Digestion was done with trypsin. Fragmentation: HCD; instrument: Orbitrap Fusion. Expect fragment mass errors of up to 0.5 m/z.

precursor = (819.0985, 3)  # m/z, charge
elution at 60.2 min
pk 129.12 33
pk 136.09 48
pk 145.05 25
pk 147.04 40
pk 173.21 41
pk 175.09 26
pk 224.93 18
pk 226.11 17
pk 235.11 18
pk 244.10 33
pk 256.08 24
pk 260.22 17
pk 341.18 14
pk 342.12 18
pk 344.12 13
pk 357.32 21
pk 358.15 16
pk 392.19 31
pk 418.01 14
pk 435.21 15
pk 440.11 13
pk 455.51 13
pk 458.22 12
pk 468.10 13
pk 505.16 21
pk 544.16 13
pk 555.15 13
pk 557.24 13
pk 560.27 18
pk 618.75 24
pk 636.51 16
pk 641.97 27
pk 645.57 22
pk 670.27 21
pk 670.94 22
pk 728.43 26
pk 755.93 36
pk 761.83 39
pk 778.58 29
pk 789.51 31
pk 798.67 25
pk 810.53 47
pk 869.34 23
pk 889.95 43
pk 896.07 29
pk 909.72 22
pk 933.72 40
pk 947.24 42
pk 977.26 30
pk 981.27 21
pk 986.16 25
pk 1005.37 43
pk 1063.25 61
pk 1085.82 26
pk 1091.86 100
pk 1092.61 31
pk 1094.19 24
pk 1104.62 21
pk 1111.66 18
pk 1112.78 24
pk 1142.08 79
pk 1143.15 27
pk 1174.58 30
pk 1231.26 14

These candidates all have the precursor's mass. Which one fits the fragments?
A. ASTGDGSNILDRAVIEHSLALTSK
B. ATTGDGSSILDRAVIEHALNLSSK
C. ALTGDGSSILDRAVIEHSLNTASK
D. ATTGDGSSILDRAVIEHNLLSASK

D, namely ATTGDGSSILDRAVIEHNLLSASK.

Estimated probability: 99%
Fragment assignments:
- y1-H2O, 129.12
- a2, 145.05
- y1, 147.04
- b2, 173.21
- b3-H2O, 256.08
- y4, 392.19
- y8++, 435.21
- y5, 505.16
- y19+++, 670.94
- y21+++, 728.43
- y22+++, 761.83
- y8, 869.34
- y16++, 889.95
- y17++, 933.72
- y18++, 977.26
- y19++, 1005.37
- y20++, 1063.25
- y21++, 1091.86
- y10, 1111.66
- y22++, 1142.08
- b12, 1174.58